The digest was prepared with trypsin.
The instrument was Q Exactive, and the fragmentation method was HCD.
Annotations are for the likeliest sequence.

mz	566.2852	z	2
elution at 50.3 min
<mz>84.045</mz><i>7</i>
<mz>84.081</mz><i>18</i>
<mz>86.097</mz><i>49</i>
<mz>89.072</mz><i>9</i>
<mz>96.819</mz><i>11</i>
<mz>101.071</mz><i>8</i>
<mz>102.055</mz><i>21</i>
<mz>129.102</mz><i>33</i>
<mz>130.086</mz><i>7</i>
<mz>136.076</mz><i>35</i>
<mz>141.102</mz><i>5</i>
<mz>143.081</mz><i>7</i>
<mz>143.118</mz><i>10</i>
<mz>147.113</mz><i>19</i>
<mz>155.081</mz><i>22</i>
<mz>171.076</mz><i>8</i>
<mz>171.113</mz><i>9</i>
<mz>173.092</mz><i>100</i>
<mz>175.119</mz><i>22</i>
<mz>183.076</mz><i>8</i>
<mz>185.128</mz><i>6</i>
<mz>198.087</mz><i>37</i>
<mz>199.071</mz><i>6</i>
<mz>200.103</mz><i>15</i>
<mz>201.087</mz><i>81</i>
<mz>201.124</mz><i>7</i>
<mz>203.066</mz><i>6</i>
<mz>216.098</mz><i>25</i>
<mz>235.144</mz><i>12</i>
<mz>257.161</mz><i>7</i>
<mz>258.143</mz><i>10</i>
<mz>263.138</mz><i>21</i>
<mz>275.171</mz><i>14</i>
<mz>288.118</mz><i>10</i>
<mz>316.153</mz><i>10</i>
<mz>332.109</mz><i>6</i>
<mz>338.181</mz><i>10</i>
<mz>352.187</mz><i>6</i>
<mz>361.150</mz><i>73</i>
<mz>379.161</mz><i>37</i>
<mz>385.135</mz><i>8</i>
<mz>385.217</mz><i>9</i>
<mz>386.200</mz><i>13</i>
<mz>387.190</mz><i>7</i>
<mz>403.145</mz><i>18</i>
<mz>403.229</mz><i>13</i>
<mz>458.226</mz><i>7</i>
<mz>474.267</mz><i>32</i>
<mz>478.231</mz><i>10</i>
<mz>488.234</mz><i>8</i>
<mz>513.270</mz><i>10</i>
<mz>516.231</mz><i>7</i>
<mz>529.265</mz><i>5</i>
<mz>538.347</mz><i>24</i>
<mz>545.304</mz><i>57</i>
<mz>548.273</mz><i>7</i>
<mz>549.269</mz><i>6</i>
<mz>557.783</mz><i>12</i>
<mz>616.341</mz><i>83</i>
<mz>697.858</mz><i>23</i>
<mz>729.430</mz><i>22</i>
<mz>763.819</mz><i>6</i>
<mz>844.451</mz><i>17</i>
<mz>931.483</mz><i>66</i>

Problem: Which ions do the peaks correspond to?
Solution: {"147.11": "y1 +K", "275.17": "y2 +Q", "403.23": "y3 +Q", "474.27": "y4 +A", "545.30": "y5 +A", "616.34": "y6 +A", "729.43": "y7 +L", "844.45": "y8 +D", "931.48": "y9 +S", "201.09": "b2 +AQ(+0.98)", "288.12": "b3 +S", "403.15": "b4 +D", "516.23": "b5 +L", "129.10": "y1-H2O", "130.09": "y1-NH3", "257.16": "y2-H2O", "258.14": "y2-NH3", "385.22": "y3-H2O", "386.20": "y3-NH3", "183.08": "b2-H2O", "385.14": "b4-H2O", "173.09": "a2", "488.23": "a5", "143.08": "int. AA", "185.13": "int. LA", "200.10": "int. AQ", "203.07": "int. SD", "332.11": "int. Q(+0.98)SD", "387.19": "int. SDLA", "84.05": "immonium Q-NH3", "84.08": "immonium K-NH3", "86.10": "immonium L/I", "101.07": "immonium Q"}

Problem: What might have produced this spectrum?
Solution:
- AQ(+0.98)SDLAAAQQK	secure, 98%

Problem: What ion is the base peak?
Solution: m/z 173.092 corresponds to a2, i.e. the first 2 residues (AQ), charge 1+, minus CO.